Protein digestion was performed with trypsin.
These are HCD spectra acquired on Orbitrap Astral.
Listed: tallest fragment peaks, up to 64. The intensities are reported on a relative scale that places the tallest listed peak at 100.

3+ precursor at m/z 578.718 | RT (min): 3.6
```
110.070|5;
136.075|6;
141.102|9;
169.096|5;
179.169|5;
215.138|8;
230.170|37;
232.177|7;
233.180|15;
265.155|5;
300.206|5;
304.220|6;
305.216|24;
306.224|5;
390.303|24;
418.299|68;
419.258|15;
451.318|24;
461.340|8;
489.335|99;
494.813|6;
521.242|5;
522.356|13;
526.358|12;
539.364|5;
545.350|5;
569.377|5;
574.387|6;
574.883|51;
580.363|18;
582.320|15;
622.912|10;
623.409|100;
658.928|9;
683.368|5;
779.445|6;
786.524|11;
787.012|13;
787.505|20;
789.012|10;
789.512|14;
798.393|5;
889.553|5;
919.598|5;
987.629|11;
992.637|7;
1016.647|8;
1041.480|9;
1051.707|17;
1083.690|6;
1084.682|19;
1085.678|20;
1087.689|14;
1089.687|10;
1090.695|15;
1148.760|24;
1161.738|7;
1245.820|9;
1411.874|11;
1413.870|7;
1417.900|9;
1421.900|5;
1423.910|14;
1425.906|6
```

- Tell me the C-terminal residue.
  A = alanine.

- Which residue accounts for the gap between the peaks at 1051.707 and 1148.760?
  The difference is 97.053, which corresponds to proline (P), residue mass 97.053.

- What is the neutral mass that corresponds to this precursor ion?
  The calculation (m/z − 1.00728) × 3 returns 1733.132 Da.

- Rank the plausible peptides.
  (tmtpro)-LAPPPK(tmtpro)K(tmtpro)A, 0.98

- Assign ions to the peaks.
  y2 +K(tmtpro)A at 522.356, y4 +PK(tmtpro) at 1051.707, y4 2+ at 526.358, y5 +P at 1148.760, y5 2+ at 574.883, y6 +P at 1245.820, y6 2+ at 623.409, y7 2+ +A at 658.928, b1 +(tmtpro)-L at 418.299, b2 +A at 489.335, a1 at 390.303, a2 at 461.340, int AP-CO at 141.102, int AP at 169.096, cleaved tag at 305.216

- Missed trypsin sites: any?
  Yes, 2: after K6 and K7.

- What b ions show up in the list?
  b1 and b2.

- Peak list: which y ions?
  y2, y4, y5, y6 and y7.